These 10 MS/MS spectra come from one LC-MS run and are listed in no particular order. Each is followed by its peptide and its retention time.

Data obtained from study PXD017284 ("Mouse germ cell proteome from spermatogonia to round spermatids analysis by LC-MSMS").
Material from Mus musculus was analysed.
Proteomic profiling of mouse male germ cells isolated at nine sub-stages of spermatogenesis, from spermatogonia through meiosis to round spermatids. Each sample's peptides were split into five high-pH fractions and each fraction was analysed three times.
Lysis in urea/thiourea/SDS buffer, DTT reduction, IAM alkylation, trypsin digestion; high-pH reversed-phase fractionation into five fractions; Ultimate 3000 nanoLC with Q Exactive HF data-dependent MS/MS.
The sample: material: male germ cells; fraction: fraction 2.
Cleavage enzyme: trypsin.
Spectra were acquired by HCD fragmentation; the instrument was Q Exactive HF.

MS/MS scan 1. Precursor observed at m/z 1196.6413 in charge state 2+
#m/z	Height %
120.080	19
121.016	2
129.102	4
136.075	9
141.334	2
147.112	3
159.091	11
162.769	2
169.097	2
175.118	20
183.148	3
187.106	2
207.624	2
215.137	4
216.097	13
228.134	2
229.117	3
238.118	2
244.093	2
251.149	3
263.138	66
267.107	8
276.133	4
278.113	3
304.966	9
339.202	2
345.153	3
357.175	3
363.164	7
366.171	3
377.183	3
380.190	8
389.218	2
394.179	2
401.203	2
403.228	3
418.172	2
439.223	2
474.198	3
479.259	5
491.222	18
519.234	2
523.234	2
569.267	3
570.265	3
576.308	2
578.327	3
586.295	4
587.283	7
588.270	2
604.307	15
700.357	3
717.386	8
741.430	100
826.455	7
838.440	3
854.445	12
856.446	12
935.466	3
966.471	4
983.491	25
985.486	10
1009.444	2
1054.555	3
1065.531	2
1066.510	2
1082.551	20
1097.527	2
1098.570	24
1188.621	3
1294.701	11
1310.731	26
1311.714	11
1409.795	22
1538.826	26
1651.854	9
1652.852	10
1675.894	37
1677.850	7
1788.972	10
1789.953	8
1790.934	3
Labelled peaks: 120.080 -> imm. F; 175.118 -> y1; 216.097 -> b2; 228.134 -> internal QV; 229.117 -> internal EV; 251.149 -> internal LH; 267.107 -> internal HE; 276.133 -> internal FQ; 339.202 -> internal PIQ; 345.153 -> b3-H2O; 357.175 -> internal QVE; 363.164 -> b3; 380.190 -> internal LHE; 389.218 -> internal FQL; 403.228 -> y3; 474.198 -> b4-NH3; 479.259 -> internal LHEV; 491.222 -> b4; 576.308 -> a5; 586.295 -> b5-H2O; 587.283 -> b5-NH3; 604.307 -> b5; 700.357 -> b6-NH3; 717.386 -> b6; 741.430 -> y6; 826.455 -> a7; 838.440 -> y14(2+); 854.445 -> b7; 856.446 -> y7; 966.471 -> b8-NH3; 983.491 -> b8; 985.486 -> y8; 1054.555 -> a9; 1065.531 -> b9-NH3; 1082.551 -> b9; 1098.570 -> y9; 1294.701 -> b11; 1310.731 -> y11; 1409.795 -> y12; 1538.826 -> y13; 1651.854 -> b14; 1652.852 -> b14 isotope; 1675.894 -> y14; 1788.972 -> y15
Best hit: NTFQLLHEVLVIEDPIQVER (confidence 99%)
Retention time: 84.4 min

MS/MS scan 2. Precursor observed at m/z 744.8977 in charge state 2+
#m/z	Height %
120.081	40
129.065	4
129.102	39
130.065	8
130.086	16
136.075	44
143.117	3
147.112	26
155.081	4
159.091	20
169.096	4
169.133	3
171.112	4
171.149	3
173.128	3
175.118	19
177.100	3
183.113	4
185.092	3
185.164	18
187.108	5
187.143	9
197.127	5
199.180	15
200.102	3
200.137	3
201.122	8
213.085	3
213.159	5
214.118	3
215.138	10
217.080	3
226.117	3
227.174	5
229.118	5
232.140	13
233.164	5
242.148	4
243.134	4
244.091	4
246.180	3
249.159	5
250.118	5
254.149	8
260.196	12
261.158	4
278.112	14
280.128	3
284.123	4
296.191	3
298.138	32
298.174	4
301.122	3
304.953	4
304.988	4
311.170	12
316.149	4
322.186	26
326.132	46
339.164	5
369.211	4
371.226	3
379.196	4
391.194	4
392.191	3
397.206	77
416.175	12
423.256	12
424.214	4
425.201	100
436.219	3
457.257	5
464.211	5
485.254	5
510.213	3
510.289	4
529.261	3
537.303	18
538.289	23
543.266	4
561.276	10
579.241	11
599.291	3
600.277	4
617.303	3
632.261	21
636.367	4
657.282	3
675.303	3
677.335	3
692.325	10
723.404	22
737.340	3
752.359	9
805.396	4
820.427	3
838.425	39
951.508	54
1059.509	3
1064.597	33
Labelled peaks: 129.102 -> y1-H2O; 130.086 -> y1-NH3; 136.075 -> imm. Y; 147.112 -> y1; 169.096 -> internal SV-H2O; 185.164 -> internal VI-CO; 187.108 -> internal SV; 199.180 -> internal IL-CO; 201.122 -> internal LD-CO; 213.159 -> internal VI; 214.118 -> internal VN; 227.174 -> internal IL; 229.118 -> internal LD; 250.118 -> internal NY-CO; 260.196 -> y2; 278.112 -> internal NY; 298.138 -> a3; 316.149 -> internal LDS; 326.132 -> b3; 391.194 -> internal NYI; 397.206 -> a4; 416.175 -> internal DSVN; 423.256 -> y3; 425.201 -> b4; 464.211 -> internal SVNY; 510.289 -> a5; 537.303 -> y4; 538.289 -> b5; 636.367 -> y5; 723.404 -> y6; 820.427 -> y7-H2O; 838.425 -> y7; 951.508 -> y8; 1064.597 -> y9
Best hit: (-17.03)-QDVVILDSVNYIK (confidence 99%)
Retention time: 81.5 min

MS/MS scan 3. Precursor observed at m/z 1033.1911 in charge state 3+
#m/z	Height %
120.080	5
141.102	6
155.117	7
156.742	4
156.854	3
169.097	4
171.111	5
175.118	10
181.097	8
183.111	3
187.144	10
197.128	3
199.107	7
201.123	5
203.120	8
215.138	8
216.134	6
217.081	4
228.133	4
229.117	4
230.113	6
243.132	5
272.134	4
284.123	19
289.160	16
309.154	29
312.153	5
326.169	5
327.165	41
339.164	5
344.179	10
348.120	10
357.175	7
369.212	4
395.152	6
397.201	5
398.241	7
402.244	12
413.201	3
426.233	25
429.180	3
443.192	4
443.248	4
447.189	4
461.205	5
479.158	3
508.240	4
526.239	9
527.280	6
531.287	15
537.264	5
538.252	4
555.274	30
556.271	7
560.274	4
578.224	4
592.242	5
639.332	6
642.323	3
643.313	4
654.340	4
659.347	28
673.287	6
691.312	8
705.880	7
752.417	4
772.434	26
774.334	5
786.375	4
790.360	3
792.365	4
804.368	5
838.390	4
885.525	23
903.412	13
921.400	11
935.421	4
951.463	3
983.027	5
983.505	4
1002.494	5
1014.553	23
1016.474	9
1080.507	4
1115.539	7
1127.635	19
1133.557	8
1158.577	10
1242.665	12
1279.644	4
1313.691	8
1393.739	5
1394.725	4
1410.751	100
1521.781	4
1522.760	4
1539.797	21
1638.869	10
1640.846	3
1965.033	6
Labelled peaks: 141.102 -> internal PA-CO; 169.097 -> internal PA; 171.111 -> internal PT-CO; 175.118 -> y1; 181.097 -> internal PT-H2O; 187.144 -> internal LT-CO; 197.128 -> internal VP; 199.107 -> internal PT; 201.123 -> internal VE-CO; 203.120 -> a2; 215.138 -> internal LT; 217.081 -> internal SE; 228.133 -> internal QV; 229.117 -> internal VE; 230.113 -> internal TQ; 243.132 -> internal EL; 272.134 -> y2-NH3; 284.123 -> internal PAD; 289.160 -> y2; 309.154 -> internal PTQ-H2O; 326.169 -> internal VEP; 327.165 -> internal PTQ; 339.164 -> internal QVE-H2O; 344.179 -> internal LTE; 348.120 -> internal MSE; 357.175 -> internal QVE; 402.244 -> y3; 426.233 -> internal VPTQ; 429.180 -> b4-H2O; 443.248 -> internal TELV; 447.189 -> b4; 461.205 -> internal SEML; 479.158 -> internal MSEM; 531.287 -> y4; 555.274 -> internal PTQVE; 578.224 -> b5; 639.332 -> internal PADLEL; 642.323 -> y5-NH3; 659.347 -> y5; 691.312 -> b6; 705.880 -> y12(2+); 772.434 -> y6; 792.365 -> b7; 885.525 -> y7; 921.400 -> b8; 983.027 -> y17(2+); 1014.553 -> y8; 1016.474 -> b9-H2O; 1115.539 -> b10-H2O; 1127.635 -> y9; 1133.557 -> b10; 1242.665 -> y10; 1313.691 -> y11; 1393.739 -> y12-NH3; 1410.751 -> y12; 1521.781 -> y13-H2O; 1522.760 -> y13-NH3; 1539.797 -> y13; 1638.869 -> y14; 1965.033 -> y17
Best hit: VMSEMLTELVPTQVEPADLELLQELNR (confidence 99%)
Retention time: 86.2 min

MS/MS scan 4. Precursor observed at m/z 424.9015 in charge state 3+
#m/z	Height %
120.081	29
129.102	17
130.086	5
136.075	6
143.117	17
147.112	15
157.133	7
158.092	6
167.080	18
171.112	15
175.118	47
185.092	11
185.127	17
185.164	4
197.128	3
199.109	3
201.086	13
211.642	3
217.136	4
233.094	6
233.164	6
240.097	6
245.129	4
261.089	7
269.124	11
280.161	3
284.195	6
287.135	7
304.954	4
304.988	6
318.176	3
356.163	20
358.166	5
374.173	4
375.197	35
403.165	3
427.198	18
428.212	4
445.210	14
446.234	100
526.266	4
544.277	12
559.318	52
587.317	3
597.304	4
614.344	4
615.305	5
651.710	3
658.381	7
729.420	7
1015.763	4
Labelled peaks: 143.117 -> internal AV-CO; 157.133 -> internal LA-CO; 158.092 -> y1-NH3; 171.112 -> internal AV; 175.118 -> y1; 185.127 -> internal LA; 201.086 -> internal AE; 217.136 -> internal ML-CO; 233.094 -> a2; 245.129 -> internal ML; 261.089 -> b2; 280.161 -> y5(2+); 284.195 -> internal LAV; 287.135 -> y2-NH3; 356.163 -> b3-H2O; 358.166 -> y3-NH3; 374.173 -> b3; 375.197 -> y3; 427.198 -> b4-H2O; 445.210 -> b4; 446.234 -> y4; 526.266 -> b5-H2O; 544.277 -> b5; 559.318 -> y5; 597.304 -> b6-H2O; 658.381 -> y6; 729.420 -> y7
Best hit: EMLAVAVLAAER (confidence 99%)
Retention time: 76.3 min

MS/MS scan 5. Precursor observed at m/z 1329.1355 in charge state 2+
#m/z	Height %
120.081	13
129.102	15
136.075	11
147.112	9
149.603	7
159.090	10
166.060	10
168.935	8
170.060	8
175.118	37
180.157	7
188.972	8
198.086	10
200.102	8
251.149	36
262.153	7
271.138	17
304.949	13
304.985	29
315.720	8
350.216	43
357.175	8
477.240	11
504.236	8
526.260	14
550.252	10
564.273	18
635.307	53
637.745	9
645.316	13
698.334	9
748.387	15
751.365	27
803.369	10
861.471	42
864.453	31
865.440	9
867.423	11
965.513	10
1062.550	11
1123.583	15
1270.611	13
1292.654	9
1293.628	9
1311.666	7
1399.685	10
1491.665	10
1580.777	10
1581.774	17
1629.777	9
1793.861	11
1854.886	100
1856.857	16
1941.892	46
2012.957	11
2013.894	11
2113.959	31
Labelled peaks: 120.081 -> imm. F; 175.118 -> y1; 200.102 -> internal AQ; 262.153 -> y2; 271.138 -> b3; 357.175 -> internal TASP; 477.240 -> y4; 526.260 -> b6-H2O; 564.273 -> y5; 635.307 -> y6; 645.316 -> b7; 698.334 -> b8-H2O; 748.387 -> y7; 861.471 -> y8; 1123.583 -> y10; 1293.628 -> y24(2+); 1399.685 -> y12; 1629.777 -> y14; 1854.886 -> y16; 1941.892 -> y17; 2012.957 -> y18
Best hit: AAQSSVTASPQTEEFFDLIASSQSR (confidence 99%)
Retention time: 80.8 min

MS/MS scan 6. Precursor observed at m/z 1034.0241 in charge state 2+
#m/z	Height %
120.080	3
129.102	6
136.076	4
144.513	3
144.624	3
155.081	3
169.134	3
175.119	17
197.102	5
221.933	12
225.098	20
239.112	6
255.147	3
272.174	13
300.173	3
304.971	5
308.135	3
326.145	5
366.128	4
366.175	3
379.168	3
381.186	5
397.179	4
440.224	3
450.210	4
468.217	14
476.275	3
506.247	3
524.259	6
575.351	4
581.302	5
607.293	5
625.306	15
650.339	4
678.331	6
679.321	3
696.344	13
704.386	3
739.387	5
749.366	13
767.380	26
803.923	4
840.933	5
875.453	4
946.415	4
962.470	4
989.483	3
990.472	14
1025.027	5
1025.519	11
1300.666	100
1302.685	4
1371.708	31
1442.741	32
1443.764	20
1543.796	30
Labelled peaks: 175.119 -> y1; 197.102 -> internal SH-CO; 225.098 -> internal SH; 239.112 -> internal HT; 272.174 -> a2; 300.173 -> b2; 308.135 -> internal SHT-H2O; 326.145 -> internal SHT; 381.186 -> internal HTAA; 397.179 -> internal SHTA; 476.275 -> y4; 506.247 -> b4-H2O; 524.259 -> b4; 575.351 -> y5; 607.293 -> b5-H2O; 625.306 -> b5; 678.331 -> b6-H2O; 696.344 -> b6; 704.386 -> y6; 739.387 -> a7; 749.366 -> b7-H2O; 767.380 -> b7; 840.933 -> y15(2+); 875.453 -> y16-H2O(2+); 962.470 -> y8; 1025.027 -> parent-H2O(2+); 1025.519 -> parent-NH3(2+); 1300.666 -> y11; 1371.708 -> y12; 1442.741 -> y13; 1543.796 -> y14
Best hit: WLSHTAAPQIEEEVSLTR (confidence 99%)
Retention time: 62.5 min

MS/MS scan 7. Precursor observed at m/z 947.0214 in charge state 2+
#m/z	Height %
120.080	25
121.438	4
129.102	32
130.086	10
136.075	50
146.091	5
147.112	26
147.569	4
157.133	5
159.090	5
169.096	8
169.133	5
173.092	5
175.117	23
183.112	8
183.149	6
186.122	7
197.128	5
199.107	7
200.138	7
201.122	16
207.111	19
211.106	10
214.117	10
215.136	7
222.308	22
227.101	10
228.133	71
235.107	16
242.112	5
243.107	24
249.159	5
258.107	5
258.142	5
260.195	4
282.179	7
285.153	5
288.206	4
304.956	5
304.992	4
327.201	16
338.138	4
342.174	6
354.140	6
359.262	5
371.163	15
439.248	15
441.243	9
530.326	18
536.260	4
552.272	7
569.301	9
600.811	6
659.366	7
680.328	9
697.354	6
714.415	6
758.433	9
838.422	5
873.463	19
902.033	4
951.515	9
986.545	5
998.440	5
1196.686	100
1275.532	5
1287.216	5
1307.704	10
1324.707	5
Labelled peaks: 129.102 -> y1-H2O; 130.086 -> y1-NH3; 147.112 -> y1; 186.122 -> internal NV-CO; 200.138 -> a2; 211.106 -> b2-NH3; 214.117 -> internal NV; 228.133 -> b2; 243.107 -> internal NQ; 285.153 -> internal GNL; 327.201 -> b3; 342.174 -> internal VNQ; 359.262 -> y3; 371.163 -> internal NQQ; 441.243 -> b4; 530.326 -> y5; 552.272 -> b5-NH3; 569.301 -> b5; 659.366 -> y6; 680.328 -> b6-NH3; 697.354 -> b6; 758.433 -> y7; 873.463 -> y8; 986.545 -> y9; 1196.686 -> y11; 1307.704 -> y12-NH3
Best hit: LNVNQQPLLDVEGNLVK (confidence 99%)
Retention time: 75.3 min

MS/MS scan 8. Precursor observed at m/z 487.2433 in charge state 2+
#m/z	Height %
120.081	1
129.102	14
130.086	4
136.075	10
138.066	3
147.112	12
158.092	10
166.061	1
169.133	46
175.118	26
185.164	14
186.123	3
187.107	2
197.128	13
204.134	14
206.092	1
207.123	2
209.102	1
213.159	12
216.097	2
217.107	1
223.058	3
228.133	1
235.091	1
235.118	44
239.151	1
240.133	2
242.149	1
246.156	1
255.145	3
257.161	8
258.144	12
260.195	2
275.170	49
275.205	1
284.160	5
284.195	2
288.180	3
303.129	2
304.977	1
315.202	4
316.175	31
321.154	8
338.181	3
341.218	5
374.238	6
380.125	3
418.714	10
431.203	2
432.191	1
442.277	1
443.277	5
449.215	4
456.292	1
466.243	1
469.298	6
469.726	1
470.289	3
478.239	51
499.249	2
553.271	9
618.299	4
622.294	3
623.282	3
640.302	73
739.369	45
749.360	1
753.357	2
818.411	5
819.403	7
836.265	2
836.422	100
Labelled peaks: 136.075 -> imm. Y; 158.092 -> y1-NH3; 169.133 -> internal PV-CO; 175.118 -> y1; 187.107 -> internal VS; 197.128 -> internal PV; 207.123 -> a2; 216.097 -> internal SQ; 217.107 -> b2-H2O; 235.118 -> b2; 284.160 -> internal PVS; 303.129 -> internal SSQ; 316.175 -> b3-H2O; 321.154 -> y2-NH3; 338.181 -> y2; 418.714 -> y7(2+); 449.215 -> y3-NH3; 466.243 -> y3; 478.239 -> parent-H2O(2+); 499.249 -> internal PVSSQ; 553.271 -> y4; 618.299 -> b6-H2O; 622.294 -> y5-H2O; 623.282 -> y5-NH3; 640.302 -> y5; 739.369 -> y6; 818.411 -> y7-H2O; 819.403 -> y7-NH3; 836.422 -> y7
Best hit: HPVSSQYR (confidence 99%)
Retention time: 12.8 min

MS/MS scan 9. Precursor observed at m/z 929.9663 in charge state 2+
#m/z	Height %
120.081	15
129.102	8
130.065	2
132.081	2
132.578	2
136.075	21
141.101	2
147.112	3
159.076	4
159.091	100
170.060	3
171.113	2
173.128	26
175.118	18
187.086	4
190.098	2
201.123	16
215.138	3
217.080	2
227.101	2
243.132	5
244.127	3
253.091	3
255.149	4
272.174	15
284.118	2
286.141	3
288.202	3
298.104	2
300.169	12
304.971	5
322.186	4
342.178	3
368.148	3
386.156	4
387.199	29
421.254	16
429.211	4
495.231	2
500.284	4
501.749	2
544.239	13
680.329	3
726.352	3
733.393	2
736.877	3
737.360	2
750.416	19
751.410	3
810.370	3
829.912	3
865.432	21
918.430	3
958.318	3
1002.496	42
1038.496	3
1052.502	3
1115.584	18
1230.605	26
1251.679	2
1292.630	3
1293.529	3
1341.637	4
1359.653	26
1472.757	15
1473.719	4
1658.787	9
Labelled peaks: 120.081 -> imm. F; 159.091 -> imm. W; 173.128 -> a2; 175.118 -> y1; 201.123 -> b2; 215.138 -> internal LT; 217.080 -> internal TD; 243.132 -> internal LE; 253.091 -> internal HD; 272.174 -> internal IW-CO; 300.169 -> internal IW; 322.186 -> y2; 387.199 -> b3; 421.254 -> y3; 429.211 -> internal WLE; 500.284 -> b4; 501.749 -> y8(2+); 544.239 -> internal WLED; 680.329 -> y11(2+); 726.352 -> b6-H2O; 733.393 -> y6-NH3; 736.877 -> y12(2+); 750.416 -> y6; 829.912 -> y13(2+); 865.432 -> y7; 1002.496 -> y8; 1115.584 -> y9; 1230.605 -> y10; 1341.637 -> y11-H2O; 1359.653 -> y11; 1472.757 -> y12; 1658.787 -> y13
Best hit: SIWLEDIHDLTDVFR (confidence 99%)
Retention time: 85.6 min

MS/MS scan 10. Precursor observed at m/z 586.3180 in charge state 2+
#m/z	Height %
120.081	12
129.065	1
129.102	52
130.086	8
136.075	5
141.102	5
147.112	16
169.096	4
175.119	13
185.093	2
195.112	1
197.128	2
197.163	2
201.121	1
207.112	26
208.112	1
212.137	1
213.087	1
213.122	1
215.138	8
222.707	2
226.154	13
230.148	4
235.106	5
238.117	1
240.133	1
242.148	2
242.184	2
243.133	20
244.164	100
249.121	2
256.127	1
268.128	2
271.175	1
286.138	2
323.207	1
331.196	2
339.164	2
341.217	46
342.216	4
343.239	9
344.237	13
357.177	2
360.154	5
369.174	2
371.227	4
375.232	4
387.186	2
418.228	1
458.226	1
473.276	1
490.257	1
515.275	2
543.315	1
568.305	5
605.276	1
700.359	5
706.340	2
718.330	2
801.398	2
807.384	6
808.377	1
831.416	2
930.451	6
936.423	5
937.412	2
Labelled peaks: 120.081 -> imm. F; 129.102 -> y1-H2O; 130.086 -> y1-NH3; 147.112 -> y1; 185.093 -> internal DP-CO; 195.112 -> internal PP; 213.087 -> internal DP; 226.154 -> y2-H2O; 242.184 -> b2; 244.164 -> y2; 323.207 -> y3-H2O; 341.217 -> y3; 360.154 -> internal PFD; 371.227 -> b3; 700.359 -> y6; 801.398 -> y7; 831.416 -> b7; 930.451 -> y8
Best hit: LKETPFDPPK (confidence 99%)
Retention time: 33.5 min